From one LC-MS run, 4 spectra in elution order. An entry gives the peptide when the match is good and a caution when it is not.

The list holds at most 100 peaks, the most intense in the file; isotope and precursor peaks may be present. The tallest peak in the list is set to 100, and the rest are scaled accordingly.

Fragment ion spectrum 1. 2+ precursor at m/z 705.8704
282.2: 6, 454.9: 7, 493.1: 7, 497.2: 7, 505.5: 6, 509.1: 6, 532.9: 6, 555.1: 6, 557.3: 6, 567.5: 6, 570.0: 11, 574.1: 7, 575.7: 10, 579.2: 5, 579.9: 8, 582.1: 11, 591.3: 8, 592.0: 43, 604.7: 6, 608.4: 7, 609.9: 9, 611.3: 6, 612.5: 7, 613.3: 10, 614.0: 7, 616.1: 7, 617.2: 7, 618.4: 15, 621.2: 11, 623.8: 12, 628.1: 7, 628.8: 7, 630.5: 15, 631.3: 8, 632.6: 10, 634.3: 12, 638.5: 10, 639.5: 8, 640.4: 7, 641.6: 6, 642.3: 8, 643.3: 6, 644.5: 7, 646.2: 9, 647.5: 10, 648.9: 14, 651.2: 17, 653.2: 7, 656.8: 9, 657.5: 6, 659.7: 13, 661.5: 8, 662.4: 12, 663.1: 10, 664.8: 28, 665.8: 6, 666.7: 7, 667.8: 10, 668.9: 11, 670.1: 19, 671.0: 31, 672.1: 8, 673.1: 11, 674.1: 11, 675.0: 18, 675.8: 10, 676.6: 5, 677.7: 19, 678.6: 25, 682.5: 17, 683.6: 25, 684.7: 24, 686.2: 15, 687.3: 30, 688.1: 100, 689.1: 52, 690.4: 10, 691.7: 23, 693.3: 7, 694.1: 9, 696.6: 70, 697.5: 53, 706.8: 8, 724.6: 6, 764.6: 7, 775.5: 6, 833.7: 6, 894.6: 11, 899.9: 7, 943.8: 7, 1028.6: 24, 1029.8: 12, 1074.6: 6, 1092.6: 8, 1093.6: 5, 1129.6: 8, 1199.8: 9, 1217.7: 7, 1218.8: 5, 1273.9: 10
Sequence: HGSTPVTILADGSR [0.99]
Cleavages seen: 5 of 13
Ion assignments: 618.4 y6 | 1028.6 y10 | 1129.6 y11 | 282.2 b3 | 579.2 b6 | 1092.6 b11 | 662.4 b7-H2O | 775.5 b8-H2O | 1074.6 b11-H2O | 696.6 prec-H2O^2+ | 1029.8 y10 iso1 | 1093.6 b11 iso1

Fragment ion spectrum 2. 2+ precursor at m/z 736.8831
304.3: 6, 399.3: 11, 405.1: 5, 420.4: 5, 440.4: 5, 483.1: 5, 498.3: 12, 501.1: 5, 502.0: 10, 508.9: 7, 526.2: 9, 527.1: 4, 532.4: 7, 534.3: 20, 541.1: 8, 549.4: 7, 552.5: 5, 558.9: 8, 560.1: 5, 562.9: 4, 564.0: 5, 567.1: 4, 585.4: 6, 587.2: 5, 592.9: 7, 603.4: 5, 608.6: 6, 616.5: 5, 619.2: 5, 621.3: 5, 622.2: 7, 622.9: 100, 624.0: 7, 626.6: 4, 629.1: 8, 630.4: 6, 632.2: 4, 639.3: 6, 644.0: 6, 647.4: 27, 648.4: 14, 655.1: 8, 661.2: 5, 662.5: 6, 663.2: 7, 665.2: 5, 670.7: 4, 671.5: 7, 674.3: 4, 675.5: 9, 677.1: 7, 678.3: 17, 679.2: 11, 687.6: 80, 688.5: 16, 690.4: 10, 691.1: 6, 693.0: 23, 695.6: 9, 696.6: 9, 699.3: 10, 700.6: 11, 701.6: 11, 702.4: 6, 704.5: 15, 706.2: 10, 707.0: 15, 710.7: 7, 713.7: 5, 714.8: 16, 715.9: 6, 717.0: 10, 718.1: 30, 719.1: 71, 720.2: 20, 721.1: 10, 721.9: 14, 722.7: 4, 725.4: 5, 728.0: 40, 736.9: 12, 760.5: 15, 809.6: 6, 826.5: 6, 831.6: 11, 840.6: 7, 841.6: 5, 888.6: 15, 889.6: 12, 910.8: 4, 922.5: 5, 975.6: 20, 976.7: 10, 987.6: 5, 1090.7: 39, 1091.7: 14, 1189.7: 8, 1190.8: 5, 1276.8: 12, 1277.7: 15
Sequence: VPSVDSGAIITEER [0.99]
Cleavages seen: 11 of 13
Ion assignments: 304.3 y2 | 534.3 y4 | 647.4 y5 | 760.5 y6 | 831.6 y7 | 888.6 y8 | 975.6 y9 | 1090.7 y10 | 1189.7 y11 | 1276.8 y12 | 687.6 y13^2+ | 498.3 b5 | 585.4 b6 | 826.5 b9 | 728.0 prec-H2O^2+ | 648.4 y5 iso1 | 976.7 y9 iso1 | 1091.7 y10 iso1 | 1190.8 y11 iso1

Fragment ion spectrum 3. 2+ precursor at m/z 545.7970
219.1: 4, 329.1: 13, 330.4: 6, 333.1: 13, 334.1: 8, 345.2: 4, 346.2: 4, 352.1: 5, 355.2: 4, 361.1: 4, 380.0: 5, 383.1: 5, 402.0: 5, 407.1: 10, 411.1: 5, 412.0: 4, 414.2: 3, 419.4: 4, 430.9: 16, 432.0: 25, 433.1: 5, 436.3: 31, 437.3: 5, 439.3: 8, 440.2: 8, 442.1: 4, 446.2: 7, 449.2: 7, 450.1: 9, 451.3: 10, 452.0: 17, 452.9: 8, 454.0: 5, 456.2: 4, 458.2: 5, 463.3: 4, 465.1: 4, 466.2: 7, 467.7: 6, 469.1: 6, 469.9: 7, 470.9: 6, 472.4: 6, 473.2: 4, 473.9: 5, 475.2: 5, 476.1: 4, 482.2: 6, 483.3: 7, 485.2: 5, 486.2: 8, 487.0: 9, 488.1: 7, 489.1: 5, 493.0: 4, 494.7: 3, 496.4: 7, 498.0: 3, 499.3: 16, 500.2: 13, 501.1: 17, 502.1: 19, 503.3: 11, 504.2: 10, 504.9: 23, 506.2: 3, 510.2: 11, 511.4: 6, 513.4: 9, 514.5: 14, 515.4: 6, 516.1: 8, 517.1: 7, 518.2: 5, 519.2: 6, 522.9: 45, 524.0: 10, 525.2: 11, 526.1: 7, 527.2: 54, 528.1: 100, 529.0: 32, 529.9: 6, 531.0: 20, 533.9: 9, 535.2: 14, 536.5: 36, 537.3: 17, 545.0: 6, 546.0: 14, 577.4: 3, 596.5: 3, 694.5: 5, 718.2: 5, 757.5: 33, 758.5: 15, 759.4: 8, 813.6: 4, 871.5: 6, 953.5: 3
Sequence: unidentified

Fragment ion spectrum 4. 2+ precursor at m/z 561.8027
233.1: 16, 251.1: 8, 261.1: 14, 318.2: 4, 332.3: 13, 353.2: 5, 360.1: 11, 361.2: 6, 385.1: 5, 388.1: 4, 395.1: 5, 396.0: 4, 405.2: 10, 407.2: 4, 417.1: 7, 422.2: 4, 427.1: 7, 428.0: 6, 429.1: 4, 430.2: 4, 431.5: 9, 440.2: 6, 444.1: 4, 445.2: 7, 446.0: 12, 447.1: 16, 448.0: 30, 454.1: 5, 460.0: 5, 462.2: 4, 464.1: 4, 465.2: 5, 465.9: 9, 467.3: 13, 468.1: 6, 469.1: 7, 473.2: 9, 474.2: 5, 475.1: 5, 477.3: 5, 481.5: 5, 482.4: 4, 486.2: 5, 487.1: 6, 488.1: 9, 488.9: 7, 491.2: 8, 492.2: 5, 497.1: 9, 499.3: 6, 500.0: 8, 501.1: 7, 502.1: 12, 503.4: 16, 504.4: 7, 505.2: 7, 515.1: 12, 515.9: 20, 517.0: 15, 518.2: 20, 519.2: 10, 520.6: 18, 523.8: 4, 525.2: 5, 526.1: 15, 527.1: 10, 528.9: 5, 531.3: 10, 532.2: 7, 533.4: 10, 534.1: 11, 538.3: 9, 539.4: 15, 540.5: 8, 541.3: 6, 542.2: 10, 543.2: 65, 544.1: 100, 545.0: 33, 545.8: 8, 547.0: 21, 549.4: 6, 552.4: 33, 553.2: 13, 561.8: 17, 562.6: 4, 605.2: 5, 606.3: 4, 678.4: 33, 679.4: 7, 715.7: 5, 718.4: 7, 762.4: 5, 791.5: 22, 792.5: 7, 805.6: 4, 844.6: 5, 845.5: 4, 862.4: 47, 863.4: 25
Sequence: FLALC(+57.02)ISNGK [0.99]
Cleavages seen: 6 of 9
Ion assignments: 318.2 y3 | 405.2 y4 | 518.2 y5 | 678.4 y6 | 791.5 y7 | 862.4 y8 | 261.1 b2 | 332.3 b3 | 445.2 b4 | 605.2 b5 | 718.4 b6 | 805.6 b7 | 233.1 a2 | 552.4 prec-H2O^2+ | 679.4 y6 iso1 | 792.5 y7 iso1 | 863.4 y8 iso1

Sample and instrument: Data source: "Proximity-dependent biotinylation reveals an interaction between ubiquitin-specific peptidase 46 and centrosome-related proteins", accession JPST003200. Origin (species): Mus musculus. Streptavidin pull-down of biotinylated proteins, SDS-PAGE cut into 15 slices per lane, in-gel trypsin digestion; nanoLC C18 with LTQ-Orbitrap Velos Pro, top-12 data-dependent ion-trap CID, Mascot search. Conditions of this sample: strain: Neuro2a; material: cells; treatment: biotin; extract: streptavidin pull-down, SDS-PAGE gel slice, in-gel trypsin digest; method: nanoLC C18, LTQ-Orbitrap Velos Pro, data-dependent CID. enzyme=trypsin. Fragments were measured at unit resolution, so match them within 0.5 m/z.